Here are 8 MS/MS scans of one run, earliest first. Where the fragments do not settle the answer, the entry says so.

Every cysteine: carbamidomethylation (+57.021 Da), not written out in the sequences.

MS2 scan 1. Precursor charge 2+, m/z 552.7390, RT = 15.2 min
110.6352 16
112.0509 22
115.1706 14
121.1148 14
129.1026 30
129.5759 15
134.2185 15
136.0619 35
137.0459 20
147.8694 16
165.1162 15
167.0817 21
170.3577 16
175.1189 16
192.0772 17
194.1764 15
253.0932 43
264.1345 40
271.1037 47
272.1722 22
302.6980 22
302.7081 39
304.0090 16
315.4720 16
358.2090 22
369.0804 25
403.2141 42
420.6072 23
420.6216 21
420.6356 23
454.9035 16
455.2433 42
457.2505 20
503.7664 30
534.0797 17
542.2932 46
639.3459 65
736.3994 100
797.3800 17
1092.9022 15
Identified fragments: 358.2090 = y3 +PNK, 542.2932 = y5 +PS, 639.3459 = y6 +P, 736.3994 = y7 +P, 369.0804 = b3 +NSS(ph), 129.1026 = y1-H2O, 403.2141 = y8-H3PO4++, 271.1037 = b3-H3PO4
Best match: NSS(ph)PPPSPNK
Reliability: 0.75
Next best: NS(ph)SPPPSPNK (prob. 0.25)
The fragments leave the site open.
Protein: Plasma membrane calcium-transporting ATPase 1 (ATP2B1, P20020)

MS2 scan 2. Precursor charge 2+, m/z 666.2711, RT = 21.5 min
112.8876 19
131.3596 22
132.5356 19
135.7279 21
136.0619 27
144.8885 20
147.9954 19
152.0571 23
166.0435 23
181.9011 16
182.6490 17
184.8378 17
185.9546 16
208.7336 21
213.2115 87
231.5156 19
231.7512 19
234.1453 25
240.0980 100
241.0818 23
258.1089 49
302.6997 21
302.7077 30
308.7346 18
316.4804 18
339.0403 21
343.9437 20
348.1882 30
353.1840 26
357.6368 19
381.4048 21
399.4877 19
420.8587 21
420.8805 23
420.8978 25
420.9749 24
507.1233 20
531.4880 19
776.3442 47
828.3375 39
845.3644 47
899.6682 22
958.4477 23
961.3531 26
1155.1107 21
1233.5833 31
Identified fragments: 234.1453 = y2 +SK, 348.1882 = y3 +N, 961.3531 = y8, 258.1089 = b2 +EQ, 776.3442 = y7-H3PO4, 240.0980 = b2-H2O, 241.0818 = b2-NH3, 353.1840 = b3-H2O
Best match: EQLSTS(ph)EENSK
Reliability: 0.50
Next best: EQLST(ph)SEENSK (prob. 0.40); EQLS(ph)TSEENSK (prob. 0.05)
The fragments leave the site open.
Protein: Alpha-S2-casein (CSN1S2, P02663)

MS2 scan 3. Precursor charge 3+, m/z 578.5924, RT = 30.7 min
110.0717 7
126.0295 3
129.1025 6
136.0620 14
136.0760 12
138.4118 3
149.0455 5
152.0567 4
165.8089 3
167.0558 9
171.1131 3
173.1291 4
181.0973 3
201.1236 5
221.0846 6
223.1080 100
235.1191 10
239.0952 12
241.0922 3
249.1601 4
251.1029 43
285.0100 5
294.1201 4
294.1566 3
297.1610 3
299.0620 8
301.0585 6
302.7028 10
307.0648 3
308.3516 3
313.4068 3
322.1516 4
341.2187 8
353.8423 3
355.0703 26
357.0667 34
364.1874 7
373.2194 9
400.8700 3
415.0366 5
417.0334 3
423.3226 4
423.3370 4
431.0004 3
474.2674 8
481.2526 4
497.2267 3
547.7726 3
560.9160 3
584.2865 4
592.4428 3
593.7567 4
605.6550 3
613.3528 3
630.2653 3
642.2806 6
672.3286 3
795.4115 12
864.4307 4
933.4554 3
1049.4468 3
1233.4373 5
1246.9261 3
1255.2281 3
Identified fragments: 373.2194 = y3 +PTR, 474.2674 = y4 +T, 795.4115 = y7 +PSH, 1049.4468 = y9 +SS(ph), 593.7567 = y10++ +H, 642.2806 = y11++ +P, 251.1029 = b2 +SY, 364.1874 = b3 +I, 297.1610 = y5-H2O++, 864.4307 = y8-H3PO4, 223.1080 = a2, 173.1291 = internal-IS-CO, 201.1236 = internal-IS, 235.1191 = internal-PH, 322.1516 = internal-SPH, 110.0717 = immonium H, 136.0760 = immonium Y
Best match: SYISPHSS(ph)PSHTPTR
Reliability: 0.90
Next best: SYISPHS(ph)SPSHTPTR (prob. 0.05)
The fragments leave the site open.
Chemical formula: C71H109N22O27P
Calculated monoisotopic mass: 1732.7570 Da
Share of listed intensity explained: 48%
Backbone bonds with an ion: 8 of 14
Protein: Autophagy-related protein 2 homolog B (ATG2B, Q96BY7)

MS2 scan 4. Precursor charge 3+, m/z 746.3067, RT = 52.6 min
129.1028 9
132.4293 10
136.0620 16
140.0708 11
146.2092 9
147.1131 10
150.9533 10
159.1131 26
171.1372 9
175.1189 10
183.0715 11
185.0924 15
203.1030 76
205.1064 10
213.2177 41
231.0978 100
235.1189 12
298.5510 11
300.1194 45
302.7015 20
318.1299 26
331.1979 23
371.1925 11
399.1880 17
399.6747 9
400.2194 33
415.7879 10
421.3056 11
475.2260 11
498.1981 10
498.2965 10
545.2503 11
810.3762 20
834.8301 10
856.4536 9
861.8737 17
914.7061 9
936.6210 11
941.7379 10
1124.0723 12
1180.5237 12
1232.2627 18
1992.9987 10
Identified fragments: 147.1131 = y1 +K, 331.1979 = y3 +PS, 498.1981 = y4 +S(ph), 810.3762 = y7 +PSK, 1180.5237 = y11, 231.0978 = b2 +TE, 318.1299 = b3 +S, 129.1028 = y1-H2O, 400.2194 = y4-H3PO4, 856.4536 = y9-H3PO4, 861.8737 = y17-H3PO4++, 300.1194 = b3-H2O, 399.1880 = b4-H2O, 203.1030 = a2, 185.0924 = internal-SP
Best match: TESVTSGPMS(ph)PEGSPSKS(ph)PSK
Reliability: 0.75
Next best: TESVTS(ph)GPMSPEGSPSKS(ph)PSK (prob. 0.10); something else (prob. 0.15)
The fragments leave the site open.
Protein: Beta-adducin (ADD2, P35612)

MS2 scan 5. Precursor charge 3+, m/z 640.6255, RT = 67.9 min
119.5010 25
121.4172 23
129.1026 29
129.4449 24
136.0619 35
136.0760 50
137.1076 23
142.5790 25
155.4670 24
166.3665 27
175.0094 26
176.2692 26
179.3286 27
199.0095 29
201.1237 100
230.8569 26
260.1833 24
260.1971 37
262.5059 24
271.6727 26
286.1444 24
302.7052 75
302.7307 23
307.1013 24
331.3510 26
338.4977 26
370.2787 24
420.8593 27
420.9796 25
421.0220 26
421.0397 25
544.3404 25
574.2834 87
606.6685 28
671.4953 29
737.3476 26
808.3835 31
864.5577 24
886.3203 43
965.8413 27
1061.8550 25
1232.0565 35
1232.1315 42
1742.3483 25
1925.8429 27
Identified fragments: 574.2834 = y5, 737.3476 = y6 +Y, 808.3835 = y7 +A, 886.3203 = b8, 129.1026 = y1-H2O, 136.0760 = immonium Y
Best match: S(ph)VSKSDSDLIAYPSNEK
Reliability: 0.40
Next best: SVS(ph)KSDSDLIAYPSNEK (prob. 0.20); SVSKS(ph)DSDLIAYPSNEK (prob. 0.15); SVSKSDS(ph)DLIAYPSNEK (prob. 0.10)
The fragments leave the site open.
Protein: Ankyrin repeat and sterile alpha motif domain-containing protein 1B (ANKS1B, Q7Z6G8)

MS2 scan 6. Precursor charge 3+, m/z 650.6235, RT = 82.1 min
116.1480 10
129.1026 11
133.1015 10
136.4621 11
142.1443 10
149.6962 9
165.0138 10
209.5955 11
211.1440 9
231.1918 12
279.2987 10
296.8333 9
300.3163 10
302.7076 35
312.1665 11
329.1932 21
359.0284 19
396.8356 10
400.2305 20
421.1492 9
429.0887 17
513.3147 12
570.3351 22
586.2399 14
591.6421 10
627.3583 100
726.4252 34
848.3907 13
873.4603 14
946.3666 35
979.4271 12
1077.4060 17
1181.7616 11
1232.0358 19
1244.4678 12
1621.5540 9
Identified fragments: 329.1932 = y3 +PGR, 400.2305 = y4 +A, 513.3147 = y5 +L, 570.3351 = y6 +G, 627.3583 = y7 +G, 726.4252 = y8 +V, 873.4603 = y9 +M(ox), 586.2399 = b4, 946.3666 = b8, 1077.4060 = b9 +M, 312.1665 = y3-NH3, 848.3907 = b8-H3PO4, 979.4271 = b9-H3PO4
Best match: RS(ph)YVSSGEMM(ox)VGGLAPGR
Reliability: 0.80
Next best: RSYVS(ph)SGEMM(ox)VGGLAPGR (prob. 0.10); RSYVSS(ph)GEMM(ox)VGGLAPGR (prob. 0.05)
The fragments leave the site open.
Protein: Glial fibrillary acidic protein (GFAP, P14136)

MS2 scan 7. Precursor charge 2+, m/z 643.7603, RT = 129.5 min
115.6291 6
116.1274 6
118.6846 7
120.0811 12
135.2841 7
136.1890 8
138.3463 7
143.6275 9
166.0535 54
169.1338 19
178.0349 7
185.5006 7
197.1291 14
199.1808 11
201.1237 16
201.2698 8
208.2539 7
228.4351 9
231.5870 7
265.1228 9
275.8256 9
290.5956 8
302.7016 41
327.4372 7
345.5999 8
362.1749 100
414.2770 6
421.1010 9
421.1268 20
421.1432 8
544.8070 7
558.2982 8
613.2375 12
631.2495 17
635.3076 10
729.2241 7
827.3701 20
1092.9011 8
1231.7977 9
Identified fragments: 166.0535 = y1 +M(ox), 265.1228 = y2 +V, 362.1749 = y3 +P, 558.2982 = y5 +PV, 729.2241 = b6, 201.1237 = y2-CH4SO, 631.2495 = b6-H3PO4, 827.3701 = b8-H3PO4
Best match: S(ph)PTS(ph)PVPVPVM(ox)
Reliability: 0.75
Next best: SPT(ph)S(ph)PVPVPVM(ox) (prob. 0.10); S(ph)PT(ph)SPVPVPVM(ox) (prob. 0.05)
The fragments leave the site open.
Protein: Protein kinase C gamma type (PRKCG, P05129)

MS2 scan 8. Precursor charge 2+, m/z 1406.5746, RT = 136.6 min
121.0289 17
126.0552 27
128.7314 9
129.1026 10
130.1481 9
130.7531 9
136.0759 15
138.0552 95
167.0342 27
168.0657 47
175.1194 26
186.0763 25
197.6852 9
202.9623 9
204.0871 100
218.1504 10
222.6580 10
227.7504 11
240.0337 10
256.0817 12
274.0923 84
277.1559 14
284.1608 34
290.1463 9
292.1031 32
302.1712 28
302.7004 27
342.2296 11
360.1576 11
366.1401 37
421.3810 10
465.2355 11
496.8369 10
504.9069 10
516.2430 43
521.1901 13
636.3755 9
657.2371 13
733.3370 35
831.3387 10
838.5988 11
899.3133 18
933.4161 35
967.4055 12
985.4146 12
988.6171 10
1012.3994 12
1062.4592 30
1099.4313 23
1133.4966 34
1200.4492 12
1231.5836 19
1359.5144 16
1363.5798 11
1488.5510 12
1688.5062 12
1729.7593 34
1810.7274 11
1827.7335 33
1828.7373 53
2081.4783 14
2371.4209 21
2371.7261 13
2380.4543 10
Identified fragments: 175.1194 = y1 +R, 290.1463 = y2 +D, 516.2430 = y4 +PE, 899.3133 = y7 +TDS(ph), 1012.3994 = y8 +L, 1099.4313 = y9 +S, 1359.5144 = y11 +ME, 1488.5510 = y12 +E, 1827.7335 = y15 +PEL, 302.1712 = b3 +TSL, 465.2355 = b4 +Y, 985.4146 = b8, 1729.7593 = y15-H3PO4, 284.1608 = b3-H2O, 967.4055 = b8-H2O, 521.1901 = internal-FDEE, 136.0759 = immonium Y, 1828.7373 = y15 M+1
Best match: TSLYFDEEPELEMESLTDS(ph)PEDR
Reliability: 0.90
Next best: TSLYFDEEPELEMESLT(ph)DSPEDR (prob. 0.05)
The fragments leave the site open.
Chemical formula: C116H175N26O51PS
Calculated monoisotopic mass: 2811.1358 Da
Share of listed intensity explained: 29%
Backbone bonds with an ion: 11 of 22
Protein: Protein piccolo (PCLO, Q9Y6V0)

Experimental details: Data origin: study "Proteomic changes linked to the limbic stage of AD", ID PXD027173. The sample originates from Homo sapiens. Experimental condition: material: brain tissue, CA1 field of hippocampus; clinical group: Alzheimer's disease (Braak stage III-IV); extract: Fe(III)-IMAC phosphopeptide enrichment. Protein cleavage by trypsin. Fragmentation: HCD; instrument: Q Exactive HF.